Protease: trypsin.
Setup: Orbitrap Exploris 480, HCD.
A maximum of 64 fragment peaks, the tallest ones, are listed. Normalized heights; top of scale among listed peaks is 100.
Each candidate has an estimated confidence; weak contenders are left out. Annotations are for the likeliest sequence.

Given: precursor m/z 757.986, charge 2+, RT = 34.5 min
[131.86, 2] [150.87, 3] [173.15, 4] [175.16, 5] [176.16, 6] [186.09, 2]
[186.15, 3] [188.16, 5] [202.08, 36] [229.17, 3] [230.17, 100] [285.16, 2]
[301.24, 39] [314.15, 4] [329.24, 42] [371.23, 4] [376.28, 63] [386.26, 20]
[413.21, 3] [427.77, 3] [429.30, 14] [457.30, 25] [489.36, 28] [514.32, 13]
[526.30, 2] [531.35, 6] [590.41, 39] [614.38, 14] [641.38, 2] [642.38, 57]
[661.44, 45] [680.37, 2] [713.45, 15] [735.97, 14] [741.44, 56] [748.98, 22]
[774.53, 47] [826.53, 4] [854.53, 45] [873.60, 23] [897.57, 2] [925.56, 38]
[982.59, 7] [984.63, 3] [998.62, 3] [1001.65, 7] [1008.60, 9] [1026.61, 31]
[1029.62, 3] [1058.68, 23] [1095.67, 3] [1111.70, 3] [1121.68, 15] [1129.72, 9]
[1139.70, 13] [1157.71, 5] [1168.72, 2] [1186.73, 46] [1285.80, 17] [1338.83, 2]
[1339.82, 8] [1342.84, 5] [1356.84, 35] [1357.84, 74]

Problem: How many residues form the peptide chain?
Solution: 11 amino acid residues.

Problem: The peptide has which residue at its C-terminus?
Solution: K (lysine).

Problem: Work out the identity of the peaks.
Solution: [(186.09, "int. GQ"), (230.17, "whole tag"), (285.16, "int. GQV"), (301.24, "a1"), (314.15, "int. GAGQ"), (329.24, "b1"), (376.28, "y1"), (386.26, "b2"), (429.30, "a3"), (457.30, "b3"), (489.36, "y2"), (514.32, "b4"), (590.41, "y3"), (614.38, "a5"), (642.38, "b5"), (661.44, "y4"), (713.45, "a6"), (741.44, "b6"), (748.98, "prec-H2O 2+"), (774.53, "y5"), (826.53, "a7"), (854.53, "b7"), (873.60, "y6"), (897.57, "a8"), (925.56, "b8"), (984.63, "y7-NH3"), (998.62, "a9"), (1001.65, "y7"), (1008.60, "b9-H2O"), (1026.61, "b9"), (1058.68, "y8"), (1111.70, "y9-H2O"), (1121.68, "b10-H2O"), (1129.72, "y9"), (1139.70, "b10"), (1168.72, "y10-H2O"), (1186.73, "y10")]

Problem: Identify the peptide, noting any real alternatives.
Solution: {"(tmt)-VGAGQVLATIK(tmt)": 0.99}

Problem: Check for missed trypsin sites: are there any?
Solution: Zero.

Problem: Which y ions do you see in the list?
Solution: y1, y2, y3, y4, y5, y6, y7, y8, y9 and y10.